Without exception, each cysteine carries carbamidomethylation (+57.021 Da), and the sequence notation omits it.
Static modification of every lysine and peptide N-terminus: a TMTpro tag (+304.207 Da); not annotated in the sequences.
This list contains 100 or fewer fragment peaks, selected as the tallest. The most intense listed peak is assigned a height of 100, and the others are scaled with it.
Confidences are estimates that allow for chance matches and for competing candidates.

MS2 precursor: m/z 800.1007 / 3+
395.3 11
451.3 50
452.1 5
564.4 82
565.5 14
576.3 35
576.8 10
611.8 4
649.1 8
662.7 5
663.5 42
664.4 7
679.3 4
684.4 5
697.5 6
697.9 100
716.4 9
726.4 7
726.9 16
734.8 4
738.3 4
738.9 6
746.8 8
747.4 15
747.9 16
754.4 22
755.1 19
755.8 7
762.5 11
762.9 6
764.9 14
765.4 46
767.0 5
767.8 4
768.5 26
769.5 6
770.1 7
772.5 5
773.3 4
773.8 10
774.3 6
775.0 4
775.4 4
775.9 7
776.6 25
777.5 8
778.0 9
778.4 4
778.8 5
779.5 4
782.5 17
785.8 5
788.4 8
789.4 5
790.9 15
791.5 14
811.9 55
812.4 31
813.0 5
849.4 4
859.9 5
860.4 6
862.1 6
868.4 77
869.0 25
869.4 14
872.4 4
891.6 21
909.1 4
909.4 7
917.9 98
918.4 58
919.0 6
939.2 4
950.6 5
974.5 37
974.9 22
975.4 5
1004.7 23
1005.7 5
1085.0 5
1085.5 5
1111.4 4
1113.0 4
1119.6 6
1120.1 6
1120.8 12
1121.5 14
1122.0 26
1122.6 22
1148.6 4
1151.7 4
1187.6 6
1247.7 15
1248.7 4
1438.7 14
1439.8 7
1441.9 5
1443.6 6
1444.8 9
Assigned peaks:
451.3 y1+ +K
564.4 y2+ +L
663.5 y3+ +V
776.6 y4+ +L
891.6 y5+ +D
1004.7 y6+ +I
1247.7 y9+ +AGD
395.3 b4++
1151.7 b7+ +CSD
576.3 b7++
611.8 b8++ +A
697.9 b10++ +GD
754.4 b11++ +I
811.9 b12++ +D
868.4 b13++ +L
917.9 b14++ +V
974.5 b15++ +L
716.4 y11-H2O++
772.5 b4-NH3+
452.1 y1+ isotope
565.5 y2+ isotope
664.4 y3+ isotope
777.5 y4+ isotope
1005.7 y6+ isotope
1248.7 y9+ isotope
Candidate: RVNDCSDAGDIDLVLK
Estimated probability: 99%
Alternative assignments: none
Elemental formula: C89[13C]14H174N24[15N]4O34S
Error: -0.7 ppm
Intensity explained: 50%
Organism: Streptomyces formicae
Neutral mass: 2397.280 Da
Residues whose order the peaks leave open: R1-D4, C5-D7, G9-D10

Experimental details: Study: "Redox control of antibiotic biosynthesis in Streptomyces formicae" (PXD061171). The origin of the sample is Streptomyces formicae. Recorded for this sample: material: whole-cell biomass; medium: SFM agar; time: 5 days growth. Protease for the digest: trypsin. How were the spectra acquired? On Orbitrap Eclipse, using CID. Fragments were measured at unit resolution, so match them within 0.5 m/z.